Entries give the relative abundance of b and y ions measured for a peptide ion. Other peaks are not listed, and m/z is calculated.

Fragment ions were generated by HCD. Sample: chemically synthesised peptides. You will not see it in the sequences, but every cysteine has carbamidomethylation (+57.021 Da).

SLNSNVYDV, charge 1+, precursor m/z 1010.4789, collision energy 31
201.123 28 b_2
315.166 51 b_3
402.198 53 b_4
516.241 52 b_5
615.310 100 b_6

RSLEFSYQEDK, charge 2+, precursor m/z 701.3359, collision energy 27
147.113 54 y_1
262.140 100 y_2
357.224 8 b_3
391.182 29 y_3
486.267 35 b_4
506.248 2 b_8++
519.241 16 y_4
570.770 7 b_9++
628.283 2 b_10++
633.336 26 b_5
682.304 10 y_5
720.367 38 b_6
769.336 14 y_6
883.431 47 b_7
916.405 15 y_7
1011.489 61 b_8
1045.447 5 y_8
1140.532 79 b_9
1158.531 4 y_9
1245.563 9 y_10
1255.559 69 b_10

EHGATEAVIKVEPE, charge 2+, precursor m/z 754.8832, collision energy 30
148.060 11 y_1
245.113 100 y_2
267.109 32 b_2
324.130 9 b_3
374.156 4 y_3
395.167 9 b_4
496.215 3 b_5
568.309 6 b_11++
601.319 11 y_5
625.258 4 b_6
632.830 6 b_12++
681.357 4 b_13++
690.362 6 y_13++
696.295 8 b_7
714.403 7 y_6
795.363 20 b_8
813.472 3 y_7
884.509 3 y_8
908.447 18 b_9
1013.551 3 y_9
1114.599 5 y_10
1135.611 6 b_11
1185.636 2 y_11
1242.658 10 y_12
1264.653 20 b_12

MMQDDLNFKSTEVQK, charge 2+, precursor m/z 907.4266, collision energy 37
147.113 60 y_1
263.088 50 b_2
275.171 58 y_2
374.240 52 y_3
391.147 34 b_3
503.282 26 y_4
506.174 18 b_4
540.788 4 y_9++
604.330 30 y_5
621.201 31 b_5
691.362 100 y_6
734.285 14 b_6
776.386 11 y_13++
819.457 61 y_7
841.906 6 y_14++
966.525 54 y_8
995.396 12 b_8
1080.568 40 y_9
1193.652 21 y_10
1210.523 6 b_10
1308.679 12 y_11
1423.706 27 y_12
1551.765 6 y_13